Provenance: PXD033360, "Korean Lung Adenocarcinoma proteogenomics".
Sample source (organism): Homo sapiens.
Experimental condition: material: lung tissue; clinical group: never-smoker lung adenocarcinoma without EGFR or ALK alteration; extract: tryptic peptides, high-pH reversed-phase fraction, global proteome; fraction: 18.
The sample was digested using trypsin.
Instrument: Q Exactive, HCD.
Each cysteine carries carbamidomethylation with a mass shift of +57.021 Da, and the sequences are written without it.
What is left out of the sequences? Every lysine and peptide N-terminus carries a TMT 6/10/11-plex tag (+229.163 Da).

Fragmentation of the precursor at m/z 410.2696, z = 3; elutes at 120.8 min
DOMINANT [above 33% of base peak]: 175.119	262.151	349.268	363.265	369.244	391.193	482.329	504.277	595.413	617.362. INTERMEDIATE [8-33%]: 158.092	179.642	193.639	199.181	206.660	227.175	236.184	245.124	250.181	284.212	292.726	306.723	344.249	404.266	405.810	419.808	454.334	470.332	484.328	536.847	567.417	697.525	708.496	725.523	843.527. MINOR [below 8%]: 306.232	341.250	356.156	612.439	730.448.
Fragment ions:
- y1 +R, 175.12
- y4 +DTL, 504.28
- y5 +I, 617.36
- y6 +L, 730.45
- b2++ +LR, 250.18
- b3 +L, 612.44
- b3++, 306.72
- b4 +I, 725.52
- b4++, 363.27
- y1-NH3, 158.09
- b2-NH3, 482.33
- b3-NH3, 595.41
- b4-NH3, 708.50
- a4, 697.53
- p-H2O+++, 404.27
- internal LI-CO, 199.18
- internal LI, 227.18
ID: LRLIDTLR
Est. probability: 85%
Other candidates: RLLIDTLR - 10%
The order of two neighbouring residues is in doubt.
Mods: only the fixed ones
Molecular formula: C52[13C]4H102N15[15N]O14
Monoisotopic mass: 1227.7866 Da
Error: +0.3 ppm
Matched intensity: 46%
Bond coverage: 4 of 7
Precursor neutral mass: 1227.787 Da
Order taken from the database: L1-R2, D5-L7